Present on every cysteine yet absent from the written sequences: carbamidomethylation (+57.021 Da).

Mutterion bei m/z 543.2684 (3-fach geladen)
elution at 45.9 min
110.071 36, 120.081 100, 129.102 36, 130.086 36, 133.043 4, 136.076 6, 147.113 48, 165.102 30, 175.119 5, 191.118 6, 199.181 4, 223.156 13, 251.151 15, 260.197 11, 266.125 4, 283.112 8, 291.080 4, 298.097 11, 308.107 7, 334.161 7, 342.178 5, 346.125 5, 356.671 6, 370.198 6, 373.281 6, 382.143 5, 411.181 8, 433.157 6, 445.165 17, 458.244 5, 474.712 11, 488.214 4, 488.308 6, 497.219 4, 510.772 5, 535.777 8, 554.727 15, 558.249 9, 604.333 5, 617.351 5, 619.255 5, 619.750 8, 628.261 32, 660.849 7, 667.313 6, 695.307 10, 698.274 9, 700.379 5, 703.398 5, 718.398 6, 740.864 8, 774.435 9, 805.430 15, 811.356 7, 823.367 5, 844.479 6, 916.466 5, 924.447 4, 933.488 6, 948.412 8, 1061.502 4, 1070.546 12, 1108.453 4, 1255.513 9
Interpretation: FCHIHQSTEDLIK
Posterior probability: 0.99
Formula: C71H110N20O22S | Monoisotopic mass: 1626.7824 Da | Error: +0.6 ppm | Cleavages seen: 12 of 12 | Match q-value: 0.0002
Assignments: 110.071 [imm. H], 120.081 [imm. F], 129.102 [y1-18], 130.086 [y1-17], 133.043 [imm. C(cam)], 147.113 [y1], 223.156 [int. HI-28], 251.151 [int. HI], 260.197 [y2], 266.125 [int. HQ], 298.097 [int. CH], 308.107 [b2], 346.125 [int. TED], 373.281 [y3], 411.181 [int. CHI], 433.157 [int. STED], 445.165 [b3], 458.244 [y8-18(2+)], 488.308 [y4], 497.219 [b8-18(2+)], 535.777 [y9(2+)], 558.249 [b4], 617.351 [y5], 619.255 [b10-18(2+)], 619.750 [b10-17(2+)], 628.261 [b10(2+)], 660.849 [y11(2+)], 667.313 [a5], 695.307 [b5], 718.398 [y6], 740.864 [y12(2+)], 805.430 [y7], 823.367 [b6], 916.466 [y8-17], 933.488 [y8], 1070.546 [y9], 1255.513 [b10]
Another precursor seems to contribute: M(ox)YAVIETGGK (2+), giving 382.143 [b3], 604.333 [y6], 703.398 [y7], 774.435 [y8]

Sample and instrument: Proteins were cut into peptides with trypsin. Fragmentation was carried out by HCD, with Orbitrap Exploris 480 as the instrument.